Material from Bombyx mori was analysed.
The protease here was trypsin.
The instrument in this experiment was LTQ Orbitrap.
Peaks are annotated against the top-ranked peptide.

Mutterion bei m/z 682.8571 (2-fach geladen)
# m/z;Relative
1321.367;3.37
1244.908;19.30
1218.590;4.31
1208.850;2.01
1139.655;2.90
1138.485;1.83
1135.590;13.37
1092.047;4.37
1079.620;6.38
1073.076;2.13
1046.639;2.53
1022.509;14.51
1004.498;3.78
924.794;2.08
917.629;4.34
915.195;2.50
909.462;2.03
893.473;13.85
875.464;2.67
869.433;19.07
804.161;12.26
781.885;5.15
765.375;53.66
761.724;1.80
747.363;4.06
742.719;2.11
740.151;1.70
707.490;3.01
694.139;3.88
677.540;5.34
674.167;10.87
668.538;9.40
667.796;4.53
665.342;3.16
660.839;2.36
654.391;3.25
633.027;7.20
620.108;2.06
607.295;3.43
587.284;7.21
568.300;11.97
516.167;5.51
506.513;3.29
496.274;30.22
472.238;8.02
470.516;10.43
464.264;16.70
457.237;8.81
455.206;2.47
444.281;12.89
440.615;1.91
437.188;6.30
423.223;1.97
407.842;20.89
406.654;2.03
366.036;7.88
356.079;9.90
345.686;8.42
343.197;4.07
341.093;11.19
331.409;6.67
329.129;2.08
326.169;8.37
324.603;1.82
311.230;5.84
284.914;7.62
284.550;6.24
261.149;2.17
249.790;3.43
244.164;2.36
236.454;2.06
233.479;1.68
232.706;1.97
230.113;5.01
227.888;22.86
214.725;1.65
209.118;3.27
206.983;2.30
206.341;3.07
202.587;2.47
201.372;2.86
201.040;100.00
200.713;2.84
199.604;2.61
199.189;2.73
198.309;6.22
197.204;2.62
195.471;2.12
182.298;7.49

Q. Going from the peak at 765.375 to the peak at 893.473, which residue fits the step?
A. The interval measures 128.098 and matches lysine (K), residue mass 128.095.

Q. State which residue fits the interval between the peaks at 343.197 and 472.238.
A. Gap of 129.041 observed, consistent with residue mass 129.043 for glutamate (E).

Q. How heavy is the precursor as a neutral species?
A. (m/z − 1.00728) × 2 = 1363.700 Da.

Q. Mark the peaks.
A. 496.27 -> y4; 765.38 -> y7; 893.47 -> y8; 1022.51 -> y9; 1135.59 -> y10; 568.30 -> y10^2; 230.11 -> b2; 343.20 -> b3; 472.24 -> b4; 869.43 -> b8; 1218.59 -> b11; 747.36 -> y7-H2O; 875.46 -> y8-H2O; 1004.50 -> y9-H2O; 326.17 -> b3-NH3

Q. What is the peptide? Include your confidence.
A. {"TQIEKPGDYSVK": "99%"}

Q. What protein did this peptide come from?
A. Apolipophorins (A0A8R2AHC4), residues 1296 to 1307; the same sequence is also encoded elsewhere (other genes: 2).

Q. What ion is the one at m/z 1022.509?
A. The ion y9 gives the peak at m/z 1022.509; it corresponds to the last 9 residues (EKPGDYSVK), charge 1+.

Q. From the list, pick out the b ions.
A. b2, b3, b4, b8 and b11.